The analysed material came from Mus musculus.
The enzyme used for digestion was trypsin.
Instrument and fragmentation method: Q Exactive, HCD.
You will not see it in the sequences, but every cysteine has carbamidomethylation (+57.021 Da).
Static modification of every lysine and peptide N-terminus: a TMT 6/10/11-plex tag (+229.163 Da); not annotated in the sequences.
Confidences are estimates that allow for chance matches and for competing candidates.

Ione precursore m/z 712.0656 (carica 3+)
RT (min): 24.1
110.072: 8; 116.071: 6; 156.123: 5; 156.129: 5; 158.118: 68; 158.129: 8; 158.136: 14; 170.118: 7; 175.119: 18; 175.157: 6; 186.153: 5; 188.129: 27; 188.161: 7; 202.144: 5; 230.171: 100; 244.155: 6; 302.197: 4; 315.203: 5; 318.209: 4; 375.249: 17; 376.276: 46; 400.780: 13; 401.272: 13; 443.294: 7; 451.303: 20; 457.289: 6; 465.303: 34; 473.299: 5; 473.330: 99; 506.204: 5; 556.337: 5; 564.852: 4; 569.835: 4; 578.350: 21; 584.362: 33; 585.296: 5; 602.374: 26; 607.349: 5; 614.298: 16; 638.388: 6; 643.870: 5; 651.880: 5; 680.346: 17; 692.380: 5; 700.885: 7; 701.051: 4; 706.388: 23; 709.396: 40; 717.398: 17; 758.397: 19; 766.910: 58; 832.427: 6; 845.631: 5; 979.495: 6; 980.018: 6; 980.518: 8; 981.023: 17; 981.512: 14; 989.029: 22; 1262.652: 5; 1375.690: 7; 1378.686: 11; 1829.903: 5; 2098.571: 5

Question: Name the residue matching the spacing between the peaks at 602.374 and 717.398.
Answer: The observed gap, 115.024, agrees with the residue mass of aspartate (D), 115.027.

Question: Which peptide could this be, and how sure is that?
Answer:
  GRKEPEFDDEPK, 0.99

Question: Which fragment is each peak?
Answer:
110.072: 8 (n/a); 116.071: 6 (n/a); 156.123: 5 (n/a); 156.129: 5 (n/a); 158.118: 68 (n/a); 158.129: 8 (n/a); 158.136: 14 (n/a); 170.118: 7 (n/a); 175.119: 18 (n/a); 175.157: 6 (n/a); 186.153: 5 (n/a); 188.129: 27 (n/a); 188.161: 7 (n/a); 202.144: 5 (n/a); 230.171: 100 (tag ion); 244.155: 6 (n/a); 302.197: 4 (n/a); 315.203: 5 (n/a); 318.209: 4 (n/a); 375.249: 17 (n/a); 376.276: 46 (y1); 400.780: 13 (b3^2); 401.272: 13 (n/a); 443.294: 7 (b2); 451.303: 20 (n/a); 457.289: 6 (n/a); 465.303: 34 (b4^2); 473.299: 5 (n/a); 473.330: 99 (y2); 506.204: 5 (n/a); 556.337: 5 (n/a); 564.852: 4 (n/a); 569.835: 4 (b6-NH3^2); 578.350: 21 (b6^2); 584.362: 33 (y3-H2O); 585.296: 5 (n/a); 602.374: 26 (y3); 607.349: 5 (n/a); 614.298: 16 (n/a); 638.388: 6 (n/a); 643.870: 5 (n/a); 651.880: 5 (b7^2); 680.346: 17 (n/a); 692.380: 5 (n/a); 700.885: 7 (b8-NH3^2); 701.051: 4 (n/a); 706.388: 23 (parent-NH3^3); 709.396: 40 (b8^2); 717.398: 17 (y4); 758.397: 19 (b9-NH3^2); 766.910: 58 (b9^2); 832.427: 6 (y5); 845.631: 5 (n/a); 979.495: 6 (y6); 980.018: 6 (n/a); 980.518: 8 (n/a); 981.023: 17 (n/a); 981.512: 14 (n/a); 989.029: 22 (n/a); 1262.652: 5 (n/a); 1375.690: 7 (n/a); 1378.686: 11 (n/a); 1829.903: 5 (n/a); 2098.571: 5 (n/a)

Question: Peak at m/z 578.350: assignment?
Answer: The peak at m/z 578.350 is the ion b6^2, which here means the first 6 residues (GRKEPE), charge 2+.

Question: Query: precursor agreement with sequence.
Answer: Referenced to the computed m/z of 712.0631, the error is +3.5 ppm.